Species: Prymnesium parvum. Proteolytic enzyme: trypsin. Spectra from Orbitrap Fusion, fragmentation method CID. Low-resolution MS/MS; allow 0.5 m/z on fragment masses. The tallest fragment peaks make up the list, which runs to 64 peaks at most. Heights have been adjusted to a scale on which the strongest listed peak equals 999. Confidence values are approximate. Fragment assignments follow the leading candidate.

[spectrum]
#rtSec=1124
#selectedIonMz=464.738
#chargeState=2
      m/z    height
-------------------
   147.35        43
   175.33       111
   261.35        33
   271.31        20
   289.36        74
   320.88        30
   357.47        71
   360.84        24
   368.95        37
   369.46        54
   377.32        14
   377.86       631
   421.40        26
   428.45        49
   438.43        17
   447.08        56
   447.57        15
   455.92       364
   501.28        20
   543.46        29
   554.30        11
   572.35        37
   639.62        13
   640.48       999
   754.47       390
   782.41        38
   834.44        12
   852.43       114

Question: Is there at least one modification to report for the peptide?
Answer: No modifications to list.

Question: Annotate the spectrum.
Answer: 357.47 -> y3 | 428.45 -> y4 | 543.46 -> y5 | 640.48 -> y6 | 320.88 -> y6 2+ | 754.47 -> y7 | 377.86 -> y7 2+ | 421.40 -> y8 2+ | 175.33 -> b2 | 289.36 -> b3 | 501.28 -> b5 | 572.35 -> b6 | 782.41 -> b8 | 271.31 -> b3-H2O | 554.30 -> b6-H2O | 261.35 -> a3 | 455.92 -> parent-H2O 2+

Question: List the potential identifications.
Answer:
1. SSNPDAPIK - near certain, 99%